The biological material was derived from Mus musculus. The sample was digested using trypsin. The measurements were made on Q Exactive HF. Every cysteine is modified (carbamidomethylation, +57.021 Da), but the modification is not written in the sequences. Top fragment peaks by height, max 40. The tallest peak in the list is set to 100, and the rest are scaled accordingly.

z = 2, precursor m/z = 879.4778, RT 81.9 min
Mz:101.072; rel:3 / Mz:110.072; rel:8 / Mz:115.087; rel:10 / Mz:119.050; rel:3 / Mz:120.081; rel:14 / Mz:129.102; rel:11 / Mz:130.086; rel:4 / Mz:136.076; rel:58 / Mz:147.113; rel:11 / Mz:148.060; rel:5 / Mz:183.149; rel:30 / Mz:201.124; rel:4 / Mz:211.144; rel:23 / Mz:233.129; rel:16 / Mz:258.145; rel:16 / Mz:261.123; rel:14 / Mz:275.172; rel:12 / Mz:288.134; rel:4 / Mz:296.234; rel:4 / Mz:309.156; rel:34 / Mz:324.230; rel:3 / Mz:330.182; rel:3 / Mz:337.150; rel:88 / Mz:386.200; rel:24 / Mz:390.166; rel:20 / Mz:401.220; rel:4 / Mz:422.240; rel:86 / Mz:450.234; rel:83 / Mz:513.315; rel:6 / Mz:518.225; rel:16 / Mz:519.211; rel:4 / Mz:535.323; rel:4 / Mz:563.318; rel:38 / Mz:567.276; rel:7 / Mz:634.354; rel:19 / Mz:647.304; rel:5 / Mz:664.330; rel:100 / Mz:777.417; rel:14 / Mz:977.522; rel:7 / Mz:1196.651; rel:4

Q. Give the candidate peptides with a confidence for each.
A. [-17.0265]-QGAPLIAFSLLPYEQK
Confidence: 0.99
Also possible: nothing close

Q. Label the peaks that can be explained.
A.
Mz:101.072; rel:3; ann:immonium Q / Mz:110.072; rel:8; ann:? / Mz:115.087; rel:10; ann:? / Mz:119.050; rel:3; ann:? / Mz:120.081; rel:14; ann:immonium F / Mz:129.102; rel:11; ann:y1-H2O / Mz:130.086; rel:4; ann:y1-NH3 / Mz:136.076; rel:58; ann:immonium Y / Mz:147.113; rel:11; ann:y1 / Mz:148.060; rel:5; ann:? / Mz:183.149; rel:30; ann:PL-CO internal / Mz:201.124; rel:4; ann:SL internal / Mz:211.144; rel:23; ann:PL internal / Mz:233.129; rel:16; ann:PY-CO internal / Mz:258.145; rel:16; ann:y2-NH3 / Mz:261.123; rel:14; ann:PY internal / Mz:275.172; rel:12; ann:y2 / Mz:288.134; rel:4; ann:? / Mz:296.234; rel:4; ann:? / Mz:309.156; rel:34; ann:a4 / Mz:324.230; rel:3; ann:PLI internal / Mz:330.182; rel:3; ann:? / Mz:337.150; rel:88; ann:b4 / Mz:386.200; rel:24; ann:y3-H2O / Mz:390.166; rel:20; ann:PYE internal / Mz:401.220; rel:4; ann:? / Mz:422.240; rel:86; ann:a5 / Mz:450.234; rel:83; ann:b5 / Mz:513.315; rel:6; ann:? / Mz:518.225; rel:16; ann:PYEQ internal / Mz:519.211; rel:4; ann:? / Mz:535.323; rel:4; ann:a6 / Mz:563.318; rel:38; ann:b6 / Mz:567.276; rel:7; ann:y4 / Mz:634.354; rel:19; ann:b7 / Mz:647.304; rel:5; ann:y5-NH3 / Mz:664.330; rel:100; ann:y5 / Mz:777.417; rel:14; ann:y6 / Mz:977.522; rel:7; ann:y8 / Mz:1196.651; rel:4; ann:?

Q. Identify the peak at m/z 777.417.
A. m/z 777.417 corresponds to y6, i.e. the last 6 residues (LPYEQK), charge 1+.

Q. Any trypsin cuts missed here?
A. No missed cleavages.

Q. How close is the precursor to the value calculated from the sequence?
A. The calculated m/z equals 879.4773; accordingly, the error equals +0.6 ppm.